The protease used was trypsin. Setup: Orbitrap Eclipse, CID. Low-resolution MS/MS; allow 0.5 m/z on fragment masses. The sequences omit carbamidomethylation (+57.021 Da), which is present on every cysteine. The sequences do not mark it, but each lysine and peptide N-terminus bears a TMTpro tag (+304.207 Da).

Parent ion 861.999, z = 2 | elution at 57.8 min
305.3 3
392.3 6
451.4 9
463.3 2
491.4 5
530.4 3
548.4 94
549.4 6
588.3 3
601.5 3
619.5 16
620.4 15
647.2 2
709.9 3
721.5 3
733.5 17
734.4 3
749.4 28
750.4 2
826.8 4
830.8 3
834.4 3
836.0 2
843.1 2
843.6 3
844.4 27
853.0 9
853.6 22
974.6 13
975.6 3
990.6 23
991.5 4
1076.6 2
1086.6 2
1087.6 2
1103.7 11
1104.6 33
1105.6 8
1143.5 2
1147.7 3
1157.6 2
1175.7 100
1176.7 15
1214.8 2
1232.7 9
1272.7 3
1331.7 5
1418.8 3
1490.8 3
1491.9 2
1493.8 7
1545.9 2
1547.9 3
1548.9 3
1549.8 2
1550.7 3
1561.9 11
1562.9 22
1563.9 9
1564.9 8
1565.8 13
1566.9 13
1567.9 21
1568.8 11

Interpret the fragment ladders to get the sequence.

The precursor ion (m/z 861.999, charge 2+) has a neutral mass of 1721.983 Da.

The y series is read from the C-terminus and starts from water plus a proton (19.018):
y1 451.4: +432.4 = K(+304.21)
y2 548.4: +97.0 = P
y3 619.5: +71.1 = A
y4 733.5: +114.0 = N
y6 974.6: +241.1 = maybe L/I + Q; order not shown
y7 1103.7: +129.1 = E
y8 1232.7: +129.0 = E
y9 1331.7: +99.0 = V
Between the last y ion and the whole peptide (MH+): 391.3 = S with the terminal +304.21

Reading the b ions from the N-terminus, with a proton (1.007) as the start:
b1 392.3: +391.3 = S with the terminal +304.21
b2 491.4: +99.1 = V
b3 620.4: +129.0 = E
b4 749.4: +129.0 = E
b6 990.6: +241.2 = maybe L/I + Q; order not shown
b7 1104.6: +114.0 = N
b8 1175.7: +71.1 = A
b9 1272.7: +97.0 = P
Remainder from the last b ion to MH+ minus water: 432.3 = K(+304.21)

These steps get as far as SVEE{241.2}NAPK, leaving the gaps open.

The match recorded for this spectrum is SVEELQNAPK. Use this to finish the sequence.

LQ accounts for the 241.2 gap (calc. 241.143).
Its calculated mass is 1721.981 Da, and the precursor gives 1721.983.

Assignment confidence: almost certain
Annotated peaks: 1175.7 (b8) | 548.4 (y2) | 1104.6 (b7) | 749.4 (b4) | 844.4 (b5-H2O or y5-NH3) | 990.6 (b6) | 733.5 (y4) | 619.5 (y3) | 620.4 (b3) | 1176.7 (b8 isotope) | 974.6 (y6) | 1103.7 (y7) | 1232.7 (y8) | 451.4 (y1) | 853.0 (p-H2O^2) | 1105.6 (b7 isotope) | 549.4 (y2 isotope) | 392.3 (b1) | 491.4 (b2) | 1331.7 (y9) | 991.5 (b6 isotope) | 843.6 (y5-H2O) | 975.6 (y6 isotope) | 1147.7 (a8) | 721.5 (a4) | 601.5 (y3-H2O) | 1272.7 (b9) | 734.4 (y4 isotope) | 530.4 (y2-H2O) | 1214.8 (y8-H2O) | 750.4 (b4 isotope) | 1087.6 (b7-NH3) | 1157.6 (b8-H2O) | 463.3 (a2) | 1076.6 (a7)